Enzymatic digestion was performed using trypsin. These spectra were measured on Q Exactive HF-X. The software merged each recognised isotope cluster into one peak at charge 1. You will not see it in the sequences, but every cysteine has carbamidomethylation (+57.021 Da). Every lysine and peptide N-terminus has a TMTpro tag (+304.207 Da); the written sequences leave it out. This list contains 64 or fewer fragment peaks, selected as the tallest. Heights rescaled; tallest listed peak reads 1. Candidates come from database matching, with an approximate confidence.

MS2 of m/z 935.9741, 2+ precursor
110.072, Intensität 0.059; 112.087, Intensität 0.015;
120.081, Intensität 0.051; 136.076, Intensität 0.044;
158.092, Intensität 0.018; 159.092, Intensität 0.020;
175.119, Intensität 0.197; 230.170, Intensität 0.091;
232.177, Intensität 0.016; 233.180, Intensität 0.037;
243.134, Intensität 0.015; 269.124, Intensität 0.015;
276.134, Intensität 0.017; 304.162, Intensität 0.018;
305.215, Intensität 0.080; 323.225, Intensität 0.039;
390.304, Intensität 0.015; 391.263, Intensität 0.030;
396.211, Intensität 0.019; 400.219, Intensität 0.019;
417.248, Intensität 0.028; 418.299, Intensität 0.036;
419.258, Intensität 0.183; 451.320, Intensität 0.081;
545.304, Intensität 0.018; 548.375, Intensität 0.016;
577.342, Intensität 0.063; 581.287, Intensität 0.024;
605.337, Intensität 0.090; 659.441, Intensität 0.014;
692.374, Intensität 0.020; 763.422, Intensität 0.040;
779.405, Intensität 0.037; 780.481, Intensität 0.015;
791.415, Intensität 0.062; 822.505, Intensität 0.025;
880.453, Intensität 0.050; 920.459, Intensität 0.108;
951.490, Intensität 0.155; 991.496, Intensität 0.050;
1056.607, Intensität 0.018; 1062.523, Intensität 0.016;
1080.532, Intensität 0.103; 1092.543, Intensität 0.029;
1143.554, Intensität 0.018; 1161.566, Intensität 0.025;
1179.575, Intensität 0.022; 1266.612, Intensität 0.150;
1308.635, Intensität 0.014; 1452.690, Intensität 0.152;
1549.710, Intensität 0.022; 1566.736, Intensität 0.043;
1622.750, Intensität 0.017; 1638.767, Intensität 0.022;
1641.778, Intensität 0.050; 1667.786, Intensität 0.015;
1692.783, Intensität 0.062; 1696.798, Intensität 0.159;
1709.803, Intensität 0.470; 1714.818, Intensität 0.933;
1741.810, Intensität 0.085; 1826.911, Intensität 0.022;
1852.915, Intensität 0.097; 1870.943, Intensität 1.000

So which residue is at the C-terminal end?
It is arginine (R).

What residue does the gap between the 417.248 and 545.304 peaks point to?
Observed 128.056, residue mass 128.059, matched to glutamine (Q).

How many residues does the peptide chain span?
A total of 12 residues.

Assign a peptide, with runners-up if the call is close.
  NWWEATSFQLER (confidence 99%)

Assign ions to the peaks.
112.087 immonium R-NH3 | 120.081 immonium F | 158.092 y1-NH3 | 159.092 immonium W | 175.119 y1 | 304.162 y2 | 305.215 intact tag | 391.263 a1 | 400.219 y3-NH3 | 417.248 y3 | 419.258 b1 | 545.304 y4 | 577.342 a2 | 605.337 b2 | 692.374 y5 | 763.422 a3 | 779.405 y6 | 791.415 b3 | 880.453 y7 | 920.459 b4 | 951.490 y8 | 991.496 b5 | 1062.523 y9-H2O | 1080.532 y9 | 1092.543 b6 | 1161.566 b7-H2O | 1179.575 b7 | 1266.612 y10 | 1308.635 b8-H2O | 1452.690 y11 | 1870.943 prec

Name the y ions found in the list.
y1, y2, y3, y4, y5, y6, y7, y8, y9, y10 and y11.

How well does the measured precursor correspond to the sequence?
From the calculated m/z, 935.9740, an error of +0.1 ppm follows.